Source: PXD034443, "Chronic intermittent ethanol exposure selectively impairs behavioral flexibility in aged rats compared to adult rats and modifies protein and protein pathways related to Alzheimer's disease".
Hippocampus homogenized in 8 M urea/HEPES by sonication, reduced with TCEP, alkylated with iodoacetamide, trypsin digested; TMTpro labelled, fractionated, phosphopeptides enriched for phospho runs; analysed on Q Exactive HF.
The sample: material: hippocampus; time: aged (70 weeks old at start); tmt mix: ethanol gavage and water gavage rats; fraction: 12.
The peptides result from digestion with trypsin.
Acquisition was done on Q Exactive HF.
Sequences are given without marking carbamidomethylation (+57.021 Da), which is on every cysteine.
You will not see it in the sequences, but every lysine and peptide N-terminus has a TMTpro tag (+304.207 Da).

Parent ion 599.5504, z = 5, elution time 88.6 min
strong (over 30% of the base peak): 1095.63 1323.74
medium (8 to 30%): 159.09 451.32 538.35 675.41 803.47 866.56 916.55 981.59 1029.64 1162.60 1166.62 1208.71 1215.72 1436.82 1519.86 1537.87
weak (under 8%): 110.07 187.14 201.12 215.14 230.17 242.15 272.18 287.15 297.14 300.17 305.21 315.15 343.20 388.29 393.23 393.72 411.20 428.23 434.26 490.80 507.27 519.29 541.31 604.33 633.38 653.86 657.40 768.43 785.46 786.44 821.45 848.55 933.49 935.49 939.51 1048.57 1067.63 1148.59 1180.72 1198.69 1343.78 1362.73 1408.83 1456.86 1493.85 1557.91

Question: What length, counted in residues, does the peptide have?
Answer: Its length is 17 residues.

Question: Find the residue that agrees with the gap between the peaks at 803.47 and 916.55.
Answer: The spacing comes out at 113.08. That corresponds to leucine or isoleucine (L/I), residue mass 113.08.

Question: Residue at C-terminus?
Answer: K, that is, lysine.

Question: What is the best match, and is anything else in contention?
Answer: EKDNIDITLQWLIQHSK
Reliability: confident, 99%

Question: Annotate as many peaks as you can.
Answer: 110.07 -> Imm-H, 159.09 -> Imm-W, 187.14 -> IT-CO internal, 215.14 -> IT internal, 242.15 -> LQ internal, 272.18 -> WL-CO internal, 287.15 -> QW-CO internal, 300.17 -> WL internal, 305.21 -> whole tag, 315.15 -> QW internal, 343.20 -> TLQ internal, 393.23 -> y4-H2O 2+, 393.72 -> y4-NH3 2+, 428.23 -> LQW internal, 434.26 -> b1, 451.32 -> y1, 538.35 -> y2, 541.31 -> LQWL internal, 653.86 -> b6-NH3 2+, 657.40 -> y3-H2O, 675.41 -> y3, 785.46 -> y4-H2O, 786.44 -> y4-NH3, 803.47 -> y4, 848.55 -> b2-H2O, 866.56 -> b2, 916.55 -> y5, 981.59 -> b3, 1029.64 -> y6, 1067.63 -> a4, 1095.63 -> b4, 1180.72 -> a5, 1198.69 -> y7-NH3, 1208.71 -> b5, 1215.72 -> y7, 1323.74 -> b6, 1343.78 -> y8, 1408.83 -> a7, 1436.82 -> b7, 1456.86 -> y9, 1519.86 -> b8-H2O, 1537.87 -> b8, 1557.91 -> y10

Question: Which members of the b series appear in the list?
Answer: b1, b2, b3, b4, b5, b6, b7 and b8.

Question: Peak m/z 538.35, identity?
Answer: Assignment for m/z 538.35: y2, i.e. the last 2 residues (SK), charge 1+.

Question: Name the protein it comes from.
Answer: ADP-ribosylation factor-like protein 8B (Arl8b, Q66HA6), residues 166 to 182 (other genes whose proteins hold it: 2).